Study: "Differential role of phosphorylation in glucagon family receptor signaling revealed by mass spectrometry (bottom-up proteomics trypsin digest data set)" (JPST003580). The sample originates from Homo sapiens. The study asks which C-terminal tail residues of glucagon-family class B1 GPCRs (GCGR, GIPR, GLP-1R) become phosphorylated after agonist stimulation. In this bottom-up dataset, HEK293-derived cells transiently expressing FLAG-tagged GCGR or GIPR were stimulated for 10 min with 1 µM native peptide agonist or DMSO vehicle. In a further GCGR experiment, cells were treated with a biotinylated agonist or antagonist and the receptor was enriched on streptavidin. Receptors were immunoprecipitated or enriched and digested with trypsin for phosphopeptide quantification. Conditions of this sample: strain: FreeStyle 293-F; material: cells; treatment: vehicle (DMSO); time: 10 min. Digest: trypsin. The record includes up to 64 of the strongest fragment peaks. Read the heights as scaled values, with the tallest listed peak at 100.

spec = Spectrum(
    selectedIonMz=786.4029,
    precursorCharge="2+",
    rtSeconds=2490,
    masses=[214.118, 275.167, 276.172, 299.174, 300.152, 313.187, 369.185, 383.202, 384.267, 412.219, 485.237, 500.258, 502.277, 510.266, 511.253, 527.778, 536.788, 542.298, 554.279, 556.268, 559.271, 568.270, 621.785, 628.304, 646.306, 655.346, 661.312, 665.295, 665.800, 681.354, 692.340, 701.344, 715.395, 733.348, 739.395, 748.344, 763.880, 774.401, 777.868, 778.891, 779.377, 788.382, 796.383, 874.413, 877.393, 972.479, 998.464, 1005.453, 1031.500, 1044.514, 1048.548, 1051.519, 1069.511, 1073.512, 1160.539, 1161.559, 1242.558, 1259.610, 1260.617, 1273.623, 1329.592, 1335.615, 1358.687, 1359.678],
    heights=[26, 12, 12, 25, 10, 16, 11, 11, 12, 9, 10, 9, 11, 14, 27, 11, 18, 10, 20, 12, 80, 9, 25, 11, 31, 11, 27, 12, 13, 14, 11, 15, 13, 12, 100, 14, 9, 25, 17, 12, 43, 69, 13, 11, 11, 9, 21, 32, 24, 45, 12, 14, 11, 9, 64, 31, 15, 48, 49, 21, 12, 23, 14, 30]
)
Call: (cam)-GVVTNGLDLSPADEK
Posterior probability: 35%
Observed mass: 1570.791 Da
Fragment annotation:
mz,ion
559.271,y5
1260.617,y12 isotope
1259.610,y12
1044.514,y10
646.306,y6
511.253,b5-NH3
214.118,b2
313.187,b3
1358.687,y13
510.266,b5-H2O
681.354,b7-NH3
796.383,b8-NH3
874.413,y8
568.270,b6-NH3